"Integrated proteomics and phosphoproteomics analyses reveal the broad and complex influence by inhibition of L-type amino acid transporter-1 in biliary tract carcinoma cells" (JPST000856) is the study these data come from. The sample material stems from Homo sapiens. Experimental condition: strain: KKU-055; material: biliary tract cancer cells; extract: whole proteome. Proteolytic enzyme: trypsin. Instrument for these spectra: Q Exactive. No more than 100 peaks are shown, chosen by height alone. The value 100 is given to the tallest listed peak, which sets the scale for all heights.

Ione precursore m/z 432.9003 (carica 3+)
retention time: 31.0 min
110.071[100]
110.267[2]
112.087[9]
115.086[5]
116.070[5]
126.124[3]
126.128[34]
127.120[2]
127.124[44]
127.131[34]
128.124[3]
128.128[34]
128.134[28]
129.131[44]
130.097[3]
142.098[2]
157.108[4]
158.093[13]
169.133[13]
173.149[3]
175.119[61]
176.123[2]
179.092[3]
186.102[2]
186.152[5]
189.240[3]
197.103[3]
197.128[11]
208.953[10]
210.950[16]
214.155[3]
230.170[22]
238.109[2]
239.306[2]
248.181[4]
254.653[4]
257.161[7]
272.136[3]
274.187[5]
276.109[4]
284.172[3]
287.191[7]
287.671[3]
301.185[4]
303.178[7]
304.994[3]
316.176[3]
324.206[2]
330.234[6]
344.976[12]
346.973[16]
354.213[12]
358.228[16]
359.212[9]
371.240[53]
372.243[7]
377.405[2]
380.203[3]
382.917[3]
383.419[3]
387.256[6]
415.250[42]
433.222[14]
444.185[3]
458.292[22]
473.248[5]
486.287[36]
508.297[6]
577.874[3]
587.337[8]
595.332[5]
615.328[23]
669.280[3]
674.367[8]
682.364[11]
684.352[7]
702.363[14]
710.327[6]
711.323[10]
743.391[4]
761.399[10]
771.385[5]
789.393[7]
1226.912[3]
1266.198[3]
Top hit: (tmt)-GAGAESSHPVR - very high
Modified residues: a TMT 6/10/11-plex tag on the N-terminus
Elemental formula: C51[13C]4H90N17[15N]O18
Calculated monoisotopic mass: 1295.6785 Da
Precursor error: +0.4 ppm
Intensity explained: 79%
Bond coverage: 10 of 10
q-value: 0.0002
Residues whose order the peaks leave open: none
Fragment ions: 110.071 imm. H, 112.087 imm. R-NH3, 126.124 reporter, 126.128 reporter, 127.120 reporter, 127.124 reporter, 127.131 reporter, 128.124 reporter, 128.128 reporter, 128.134 reporter, 129.131 reporter, 157.108 y1-H2O, 158.093 y1-NH3, 169.133 int PV-CO, 175.119 y1, 176.123 y1+i, 197.128 int PV, 230.170 cleaved tag, 254.653 y4^2, 257.161 y2-NH3, 274.187 y2, 287.191 b1, 330.234 a2, 354.213 y3-NH3, 358.228 b2, 371.240 y3, 372.243 y3+i, 387.256 a3, 415.250 b3, 458.292 a4, 486.287 b4, 508.297 y4, 587.337 a5, 595.332 y5, 615.328 b5, 674.367 a6, 682.364 y6, 684.352 b6-H2O, 702.363 b6, 761.399 a7, 771.385 b7-H2O, 789.393 b7